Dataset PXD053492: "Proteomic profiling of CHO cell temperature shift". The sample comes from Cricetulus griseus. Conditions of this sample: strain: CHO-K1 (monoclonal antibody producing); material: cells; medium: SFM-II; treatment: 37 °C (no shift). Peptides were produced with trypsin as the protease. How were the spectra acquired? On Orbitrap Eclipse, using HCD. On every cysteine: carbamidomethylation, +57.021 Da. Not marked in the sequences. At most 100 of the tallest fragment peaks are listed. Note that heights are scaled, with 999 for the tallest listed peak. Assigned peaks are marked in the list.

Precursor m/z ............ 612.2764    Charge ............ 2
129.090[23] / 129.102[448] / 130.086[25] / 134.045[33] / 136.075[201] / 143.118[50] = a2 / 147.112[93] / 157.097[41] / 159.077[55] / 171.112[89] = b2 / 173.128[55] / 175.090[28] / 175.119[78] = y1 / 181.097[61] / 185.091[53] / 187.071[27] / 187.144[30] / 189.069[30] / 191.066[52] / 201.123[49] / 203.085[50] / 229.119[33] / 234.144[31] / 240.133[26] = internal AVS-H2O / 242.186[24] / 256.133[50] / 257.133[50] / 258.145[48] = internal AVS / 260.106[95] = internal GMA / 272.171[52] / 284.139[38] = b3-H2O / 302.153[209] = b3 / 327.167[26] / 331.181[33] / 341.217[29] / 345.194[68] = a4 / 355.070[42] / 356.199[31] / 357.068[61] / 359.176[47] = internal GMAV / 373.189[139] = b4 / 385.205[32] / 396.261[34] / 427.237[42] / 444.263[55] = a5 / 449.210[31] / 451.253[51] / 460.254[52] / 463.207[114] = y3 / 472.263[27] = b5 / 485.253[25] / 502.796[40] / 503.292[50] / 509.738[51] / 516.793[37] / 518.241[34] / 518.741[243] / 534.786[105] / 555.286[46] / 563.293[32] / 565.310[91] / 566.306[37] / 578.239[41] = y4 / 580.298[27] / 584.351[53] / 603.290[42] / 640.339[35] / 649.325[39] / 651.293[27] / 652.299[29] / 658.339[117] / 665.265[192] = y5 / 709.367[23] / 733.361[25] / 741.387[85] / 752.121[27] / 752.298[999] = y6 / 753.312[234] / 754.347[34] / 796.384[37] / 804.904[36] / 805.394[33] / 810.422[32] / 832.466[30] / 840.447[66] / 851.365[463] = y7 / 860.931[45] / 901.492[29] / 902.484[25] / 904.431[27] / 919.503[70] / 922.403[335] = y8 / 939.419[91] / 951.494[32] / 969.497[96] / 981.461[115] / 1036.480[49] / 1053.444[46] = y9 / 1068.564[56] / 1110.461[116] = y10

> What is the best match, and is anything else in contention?
LGMAVSSDQCR (prob. 99%)
Further peaks fit a co-eluting peptide: GVVEVTHDLQK [z=2] - y1 147.112, b2 157.097, b4 385.205, y5 640.339, y6 741.387, y8 969.497, y9 1068.564